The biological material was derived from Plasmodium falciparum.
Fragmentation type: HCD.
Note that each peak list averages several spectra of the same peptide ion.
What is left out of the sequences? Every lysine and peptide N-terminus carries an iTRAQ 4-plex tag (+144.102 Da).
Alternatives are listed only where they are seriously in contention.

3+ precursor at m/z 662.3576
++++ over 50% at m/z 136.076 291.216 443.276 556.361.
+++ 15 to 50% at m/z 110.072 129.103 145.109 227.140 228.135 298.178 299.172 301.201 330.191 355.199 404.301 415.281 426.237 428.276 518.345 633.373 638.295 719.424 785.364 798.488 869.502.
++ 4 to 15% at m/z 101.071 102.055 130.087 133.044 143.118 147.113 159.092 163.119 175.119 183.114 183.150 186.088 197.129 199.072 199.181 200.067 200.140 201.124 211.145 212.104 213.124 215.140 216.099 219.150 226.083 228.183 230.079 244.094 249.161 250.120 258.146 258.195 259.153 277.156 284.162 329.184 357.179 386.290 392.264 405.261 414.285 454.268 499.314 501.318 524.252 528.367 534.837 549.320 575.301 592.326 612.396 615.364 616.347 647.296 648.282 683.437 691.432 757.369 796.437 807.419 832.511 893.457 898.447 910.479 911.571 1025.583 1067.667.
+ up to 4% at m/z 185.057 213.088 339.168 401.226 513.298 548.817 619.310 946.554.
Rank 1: NAIIYLNENYDNLK
Reliability: high
Matched intensity: 56%; Backbone bonds with an ion: 13 of 13
Fragment annotation:
y1 291.216
b4 556.361
Y immonium 136.076
b3 443.276
b5 719.424
b2 330.191
y3 518.345
y4 633.373
y2 404.301
whole tag 145.109
LN internal 228.135
a3 415.281
y5 796.437
NE internal 244.094
NE-H2O internal 226.083
E immonium 102.055
b1 259.153
y6 910.479
IY-CO internal 249.161
b6 832.511
y3-NH3 501.318
LNE internal 357.179
NE-CO internal 216.099
LN-CO internal 200.140
a5 691.432
y2-H2O 386.290
IY internal 277.156
y4-H2O 615.364
a4 528.367
y6-NH3 893.457
DN internal 230.079
y4-NH3 616.347
LNE-H2O internal 339.168
b7 946.554